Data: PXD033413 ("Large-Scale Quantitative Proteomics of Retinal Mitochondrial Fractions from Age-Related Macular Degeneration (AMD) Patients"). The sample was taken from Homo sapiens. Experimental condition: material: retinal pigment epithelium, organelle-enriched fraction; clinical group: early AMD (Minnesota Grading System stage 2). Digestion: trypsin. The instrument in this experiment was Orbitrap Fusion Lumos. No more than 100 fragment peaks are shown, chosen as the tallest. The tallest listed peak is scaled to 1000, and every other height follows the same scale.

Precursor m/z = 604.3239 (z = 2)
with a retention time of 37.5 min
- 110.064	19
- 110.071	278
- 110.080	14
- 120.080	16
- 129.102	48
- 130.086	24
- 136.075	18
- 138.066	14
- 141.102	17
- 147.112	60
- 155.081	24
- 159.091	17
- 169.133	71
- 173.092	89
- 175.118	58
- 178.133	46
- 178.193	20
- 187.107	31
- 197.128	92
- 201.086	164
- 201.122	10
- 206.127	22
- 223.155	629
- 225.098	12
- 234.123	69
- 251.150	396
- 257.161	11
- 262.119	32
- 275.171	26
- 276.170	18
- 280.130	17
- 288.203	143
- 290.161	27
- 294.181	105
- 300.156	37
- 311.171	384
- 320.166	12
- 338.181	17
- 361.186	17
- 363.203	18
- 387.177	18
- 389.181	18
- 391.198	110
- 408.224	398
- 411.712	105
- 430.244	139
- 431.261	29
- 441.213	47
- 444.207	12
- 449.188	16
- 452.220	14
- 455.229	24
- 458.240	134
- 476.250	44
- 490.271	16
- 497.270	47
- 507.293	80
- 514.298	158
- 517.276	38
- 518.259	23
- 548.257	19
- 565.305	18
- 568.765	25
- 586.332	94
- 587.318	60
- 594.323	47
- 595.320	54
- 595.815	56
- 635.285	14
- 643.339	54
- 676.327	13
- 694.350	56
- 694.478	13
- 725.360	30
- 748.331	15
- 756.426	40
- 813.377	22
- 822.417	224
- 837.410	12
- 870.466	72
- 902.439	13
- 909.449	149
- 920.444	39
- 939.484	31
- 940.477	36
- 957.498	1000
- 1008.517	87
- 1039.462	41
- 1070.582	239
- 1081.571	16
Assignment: HISNLEPELR, high
PTMs: none | Monoisotopic mass: 1206.6357 Da | Backbone bonds with an ion: 8 of 9 | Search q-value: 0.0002 | Taxon: Homo sapiens | Observed mass: 1206.633 Da | Residues whose order the peaks leave open: P7-E8
Peak annotations:
175.118,y1
288.203,y2
514.298,y4
643.339,y5
756.426,y6
870.466,y7
957.498,y8
1070.582,y9
251.150,b2
338.181,b3
452.220,b4
565.305,b5
694.350,b6
920.444,b8
497.270,y4-NH3
939.484,y8-H2O
940.477,y8-NH3
902.439,b8-H2O
223.155,a2
595.320,prec-H2O++
595.815,prec-NH3++
201.122,int(IS)
444.207,int(SNLE)
110.071,imm. H